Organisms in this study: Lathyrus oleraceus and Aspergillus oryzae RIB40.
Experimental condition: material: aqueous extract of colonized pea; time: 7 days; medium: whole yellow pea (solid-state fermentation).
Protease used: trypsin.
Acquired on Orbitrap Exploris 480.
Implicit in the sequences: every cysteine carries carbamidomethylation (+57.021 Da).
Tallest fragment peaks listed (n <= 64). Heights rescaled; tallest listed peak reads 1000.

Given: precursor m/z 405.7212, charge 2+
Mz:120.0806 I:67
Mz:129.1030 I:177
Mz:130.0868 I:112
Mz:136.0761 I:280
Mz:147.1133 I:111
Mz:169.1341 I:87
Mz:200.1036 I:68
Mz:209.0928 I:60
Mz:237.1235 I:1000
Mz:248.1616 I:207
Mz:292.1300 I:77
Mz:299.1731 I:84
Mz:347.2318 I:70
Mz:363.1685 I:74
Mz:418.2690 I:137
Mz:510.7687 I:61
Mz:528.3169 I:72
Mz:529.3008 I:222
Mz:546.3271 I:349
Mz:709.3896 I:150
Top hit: TYQAVTK
Estimated confidence: 0.99
Theoretical neutral mass: 809.4283 Da
Precursor error: -0.6 ppm
Matched intensity: 92%
Backbone bonds with an ion: 6 of 6
Protein: D-xylose reductase [NAD(P)H] (AO090003001045, Q2UJW6)
Protein positions: 32-38
Neutral mass: 809.428 Da
Termini: one end was not made by the enzyme
Peak assignments:
Mz:120.0806 I:67 annotation:?
Mz:129.1030 I:177 annotation:y(1)-H2O
Mz:130.0868 I:112 annotation:y(1)-NH3
Mz:136.0761 I:280 annotation:Y immonium
Mz:147.1133 I:111 annotation:y(1)
Mz:169.1341 I:87 annotation:?
Mz:200.1036 I:68 annotation:internal-QA
Mz:209.0928 I:60 annotation:?
Mz:237.1235 I:1000 annotation:a(2)
Mz:248.1616 I:207 annotation:y(2)
Mz:292.1300 I:77 annotation:internal-YQ
Mz:299.1731 I:84 annotation:internal-QAV
Mz:347.2318 I:70 annotation:y(3)
Mz:363.1685 I:74 annotation:internal-YQA
Mz:418.2690 I:137 annotation:y(4)
Mz:510.7687 I:61 annotation:?
Mz:528.3169 I:72 annotation:y(5)-H2O
Mz:529.3008 I:222 annotation:y(5)-NH3
Mz:546.3271 I:349 annotation:y(5)
Mz:709.3896 I:150 annotation:y(6)